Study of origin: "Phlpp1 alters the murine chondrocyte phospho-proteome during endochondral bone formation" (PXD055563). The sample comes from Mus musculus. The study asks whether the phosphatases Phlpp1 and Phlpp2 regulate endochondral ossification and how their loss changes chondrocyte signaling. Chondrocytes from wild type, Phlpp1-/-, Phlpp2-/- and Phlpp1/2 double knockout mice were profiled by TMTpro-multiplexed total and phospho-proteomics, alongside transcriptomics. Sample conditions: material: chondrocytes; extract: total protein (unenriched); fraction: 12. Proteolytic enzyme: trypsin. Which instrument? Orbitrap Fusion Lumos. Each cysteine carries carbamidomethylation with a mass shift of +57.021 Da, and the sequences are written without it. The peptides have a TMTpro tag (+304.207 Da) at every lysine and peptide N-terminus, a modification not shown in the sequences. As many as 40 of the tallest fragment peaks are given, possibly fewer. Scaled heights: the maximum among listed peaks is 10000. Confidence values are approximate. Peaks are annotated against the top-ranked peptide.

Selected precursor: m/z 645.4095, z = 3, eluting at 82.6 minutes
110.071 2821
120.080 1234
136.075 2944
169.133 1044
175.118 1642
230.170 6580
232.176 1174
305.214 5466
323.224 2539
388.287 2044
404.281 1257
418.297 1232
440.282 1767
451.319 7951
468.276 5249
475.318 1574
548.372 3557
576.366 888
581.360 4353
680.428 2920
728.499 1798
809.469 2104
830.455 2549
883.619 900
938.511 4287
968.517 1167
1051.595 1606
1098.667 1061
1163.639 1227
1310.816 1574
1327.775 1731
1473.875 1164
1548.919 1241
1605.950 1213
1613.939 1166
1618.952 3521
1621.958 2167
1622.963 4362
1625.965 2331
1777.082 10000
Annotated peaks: immonium Y = 136.075, intact tag = 305.214, a1 = 440.282, y1 = 451.319, b1 = 468.276, b2 = 581.360, b3 = 680.428, b4 = 809.469, y2 = 883.619, b5 = 938.511, b6 = 1051.595
Interpretation: YLVEEIKK, probability 0.99
Molecular formula: C72[13C]21H155N13[15N]6O23 | Calculated monoisotopic mass: 1933.2070 Da | Precursor mass error: -0.2 ppm | Intensity explained: 38% | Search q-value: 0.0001 | Source protein: Cysteine sulfinic acid decarboxylase (Csad, Q9DBE0) | Observed mass: 1933.207 Da | Residues the ladder does not order: none